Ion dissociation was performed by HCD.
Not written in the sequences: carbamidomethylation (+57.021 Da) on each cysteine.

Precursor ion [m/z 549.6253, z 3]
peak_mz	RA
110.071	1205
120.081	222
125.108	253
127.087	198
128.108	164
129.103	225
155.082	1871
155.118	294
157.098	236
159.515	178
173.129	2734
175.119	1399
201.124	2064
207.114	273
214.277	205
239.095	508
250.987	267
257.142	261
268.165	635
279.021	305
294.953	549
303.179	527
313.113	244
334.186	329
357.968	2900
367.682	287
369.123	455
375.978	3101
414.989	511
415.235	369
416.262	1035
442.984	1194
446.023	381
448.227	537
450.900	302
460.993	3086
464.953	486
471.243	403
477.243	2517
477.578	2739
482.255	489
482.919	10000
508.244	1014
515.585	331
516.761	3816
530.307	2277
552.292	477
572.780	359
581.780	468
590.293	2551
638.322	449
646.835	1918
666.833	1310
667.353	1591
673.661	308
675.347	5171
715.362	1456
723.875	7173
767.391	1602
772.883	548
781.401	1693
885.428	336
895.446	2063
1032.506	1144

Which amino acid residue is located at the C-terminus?
It is arginine (R).

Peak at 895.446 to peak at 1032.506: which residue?
That is a gap of 137.060, so it matches histidine (H) (residue mass 137.059).

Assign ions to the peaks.
y1 +R (175.12), y2 +Q (303.18), y3 +L (416.26), y4 +N (530.31), y5^2 +H (334.19), y6 +N (781.40), y7 +N (895.45), y7^2 (448.23), y8 +H (1032.51), y8^2 (516.76), y9^2 +F (590.29), y10^2 +L (646.84), y11^2 +G (675.35), y12^2 +P (723.88), y12^3 (482.92), y13^2 +S (767.39), b2 +LS (201.12), y4-NH3^2 (257.14), y8-NH3^2 (508.24), y9-NH3^2 (581.78), y10-NH3^2 (638.32), y11-NH3^2 (666.83), y12-NH3^2 (715.36), a2 (173.13), int. PG-CO (127.09), int. PG (155.08), int. PGL (268.17), int. PGLF (415.24), int. PGLFH (552.29), imm(H) (110.07), imm(F) (120.08)

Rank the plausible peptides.
LSPGLFHNNHNLQR
Match probability: 99%